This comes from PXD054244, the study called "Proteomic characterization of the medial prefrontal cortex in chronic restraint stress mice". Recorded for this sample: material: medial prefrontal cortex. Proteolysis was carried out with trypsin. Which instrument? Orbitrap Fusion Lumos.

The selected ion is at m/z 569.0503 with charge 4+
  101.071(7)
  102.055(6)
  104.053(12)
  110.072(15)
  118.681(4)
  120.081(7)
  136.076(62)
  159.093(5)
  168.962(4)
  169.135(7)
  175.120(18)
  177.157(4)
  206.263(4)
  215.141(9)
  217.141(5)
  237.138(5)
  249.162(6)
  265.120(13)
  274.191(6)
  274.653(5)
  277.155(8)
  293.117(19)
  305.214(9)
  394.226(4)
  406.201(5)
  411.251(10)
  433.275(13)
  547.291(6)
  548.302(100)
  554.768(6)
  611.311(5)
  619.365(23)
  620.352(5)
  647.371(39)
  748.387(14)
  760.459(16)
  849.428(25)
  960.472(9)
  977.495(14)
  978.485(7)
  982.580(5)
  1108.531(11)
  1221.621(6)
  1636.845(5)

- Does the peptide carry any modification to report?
  Yes, the peptide carries a TMTpro tag on the N-terminus.

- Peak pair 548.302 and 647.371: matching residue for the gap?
  A difference of 99.069 is observed; it matches valine (V), residue mass 99.068.

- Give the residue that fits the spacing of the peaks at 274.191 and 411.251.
  The residue matching the gap of 137.060 is histidine (H), residue mass 137.059.

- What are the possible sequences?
  (+304.21)-QDVLYELMQTEAHHVR - 99%

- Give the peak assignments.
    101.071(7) Imm-Q
  102.055(6) Imm-E
  104.053(12) Imm-M
  110.072(15) Imm-H
  118.681(4) none
  120.081(7) none
  136.076(62) Imm-Y
  159.093(5) none
  168.962(4) none
  169.135(7) none
  175.120(18) y1
  177.157(4) none
  206.263(4) none
  215.141(9) none
  217.141(5) none
  237.138(5) none
  249.162(6) internal LY-CO
  265.120(13) internal YE-CO
  274.191(6) y2
  274.653(5) y4²⁺
  277.155(8) internal LY
  293.117(19) internal YE
  305.214(9) tag ion
  394.226(4) y3-NH3
  406.201(5) internal LYE
  411.251(10) y3
  433.275(13) b1
  547.291(6) none
  548.302(100) b2
  554.768(6) y9²⁺
  611.311(5) y10²⁺
  619.365(23) a3
  620.352(5) none
  647.371(39) b3
  748.387(14) y6
  760.459(16) b4
  849.428(25) y7
  960.472(9) y8-NH3
  977.495(14) y8
  978.485(7) none
  982.580(5) none
  1108.531(11) y9
  1221.621(6) y10
  1636.845(5) b11-H2O

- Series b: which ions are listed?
  b1, b2, b3 and b4.

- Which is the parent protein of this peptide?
  Rho guanine nucleotide exchange factor 18 (Arhgef18, Q6P9R4), residues 487 to 502.